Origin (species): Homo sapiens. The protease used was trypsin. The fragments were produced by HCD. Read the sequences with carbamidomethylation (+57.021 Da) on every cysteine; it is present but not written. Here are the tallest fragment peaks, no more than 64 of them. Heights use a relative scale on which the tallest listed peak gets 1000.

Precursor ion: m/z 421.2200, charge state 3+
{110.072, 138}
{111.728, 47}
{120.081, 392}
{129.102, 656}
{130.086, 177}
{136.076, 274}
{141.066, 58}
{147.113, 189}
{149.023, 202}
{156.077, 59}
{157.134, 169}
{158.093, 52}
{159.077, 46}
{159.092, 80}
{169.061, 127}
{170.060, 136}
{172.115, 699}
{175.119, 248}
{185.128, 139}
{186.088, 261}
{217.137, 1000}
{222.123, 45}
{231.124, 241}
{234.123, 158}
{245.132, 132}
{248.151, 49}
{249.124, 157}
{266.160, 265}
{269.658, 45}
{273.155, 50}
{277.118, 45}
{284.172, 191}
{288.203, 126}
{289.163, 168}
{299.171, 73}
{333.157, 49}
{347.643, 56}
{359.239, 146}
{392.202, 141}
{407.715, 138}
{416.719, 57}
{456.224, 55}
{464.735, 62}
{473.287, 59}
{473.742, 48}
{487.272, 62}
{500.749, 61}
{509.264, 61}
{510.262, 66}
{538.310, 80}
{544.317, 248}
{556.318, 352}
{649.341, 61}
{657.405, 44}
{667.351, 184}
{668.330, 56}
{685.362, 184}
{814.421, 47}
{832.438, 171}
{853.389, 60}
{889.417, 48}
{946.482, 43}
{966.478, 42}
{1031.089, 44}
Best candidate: MLANFESGKHK
Certainty: 0.90
Calculated mass: 1260.6285 Da
Error: +7.7 ppm
From protein: Probable ATP-dependent RNA helicase DDX23 (DDX23, Q9BUQ8)
Species: Homo sapiens
Precursor neutral mass: 1260.638 Da
Stretches of unproven order: M1-L2, S7-K9
Peak labels:
m/z 147.113: y1
m/z 284.172: y2
m/z 556.318: y5
m/z 685.362: y6
m/z 832.438: y7
m/z 416.719: y7 2+
m/z 946.482: y8
m/z 473.742: y8 2+
m/z 509.264: y9 2+
m/z 245.132: b2
m/z 129.102: y1-H2O
m/z 130.086: y1-NH3
m/z 266.160: y2-H2O
m/z 538.310: y5-H2O
m/z 269.658: y5-H2O 2+
m/z 667.351: y6-H2O
m/z 668.330: y6-NH3
m/z 814.421: y7-H2O
m/z 407.715: y7-H2O 2+
m/z 464.735: y8-H2O 2+
m/z 500.749: y9-NH3 2+
m/z 217.137: a2
m/z 273.155: internal SGK
m/z 299.171: internal LAN
m/z 333.157: internal ANF
m/z 110.072: immonium H
m/z 120.081: immonium F